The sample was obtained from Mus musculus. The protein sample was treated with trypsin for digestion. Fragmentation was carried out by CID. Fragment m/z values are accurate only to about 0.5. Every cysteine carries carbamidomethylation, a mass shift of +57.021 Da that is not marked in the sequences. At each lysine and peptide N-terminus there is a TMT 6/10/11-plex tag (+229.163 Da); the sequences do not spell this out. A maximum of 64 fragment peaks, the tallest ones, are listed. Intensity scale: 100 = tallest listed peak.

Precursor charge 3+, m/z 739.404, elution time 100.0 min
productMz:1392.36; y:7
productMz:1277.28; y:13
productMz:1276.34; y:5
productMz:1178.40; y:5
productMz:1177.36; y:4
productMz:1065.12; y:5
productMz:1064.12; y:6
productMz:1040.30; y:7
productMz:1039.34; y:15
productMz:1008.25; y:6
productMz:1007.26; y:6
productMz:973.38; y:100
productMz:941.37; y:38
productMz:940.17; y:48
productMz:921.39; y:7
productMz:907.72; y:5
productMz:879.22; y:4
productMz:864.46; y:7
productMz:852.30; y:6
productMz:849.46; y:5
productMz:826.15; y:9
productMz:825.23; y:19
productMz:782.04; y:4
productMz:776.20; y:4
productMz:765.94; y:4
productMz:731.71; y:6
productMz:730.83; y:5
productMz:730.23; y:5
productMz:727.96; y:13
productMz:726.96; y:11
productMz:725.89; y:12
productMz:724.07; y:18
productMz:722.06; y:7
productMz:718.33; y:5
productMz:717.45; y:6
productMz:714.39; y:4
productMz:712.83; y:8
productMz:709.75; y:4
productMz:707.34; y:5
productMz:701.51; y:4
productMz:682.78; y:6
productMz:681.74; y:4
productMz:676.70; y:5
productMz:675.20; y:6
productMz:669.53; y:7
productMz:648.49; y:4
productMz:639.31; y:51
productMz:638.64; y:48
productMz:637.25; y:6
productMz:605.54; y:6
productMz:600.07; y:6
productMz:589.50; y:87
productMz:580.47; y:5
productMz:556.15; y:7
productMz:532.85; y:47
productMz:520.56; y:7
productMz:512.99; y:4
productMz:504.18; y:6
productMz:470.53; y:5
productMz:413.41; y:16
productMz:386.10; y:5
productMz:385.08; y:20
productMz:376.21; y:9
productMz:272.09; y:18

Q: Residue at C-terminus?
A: Residue: arginine (R).

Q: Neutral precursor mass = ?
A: 2215.190 Da, calculated as (m/z − 1.00728) × 3.

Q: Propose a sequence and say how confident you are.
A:
1. IYMELQGLVDPQSQLPR (99%)

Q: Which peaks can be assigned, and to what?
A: 272.09 is y2; 385.08 is y3; 512.99 is y4; 600.07 is y5; 727.96 is y6; 825.23 is y7; 413.41 is y7^2+; 940.17 is y8; 470.53 is y8^2+; 1039.34 is y9; 725.89 is y13^2+; 637.25 is b3; 879.22 is b5; 1007.26 is b6; 532.85 is b7^2+; 1177.36 is b8; 589.50 is b8^2+; 639.31 is b9^2+; 852.30 is b13^2+; 973.38 is b15^2+; 386.10 is y3 iso1; 826.15 is y7 iso1; 1040.30 is y9 iso1

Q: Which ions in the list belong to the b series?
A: b3, b5, b6, b7, b8, b9, b13 and b15.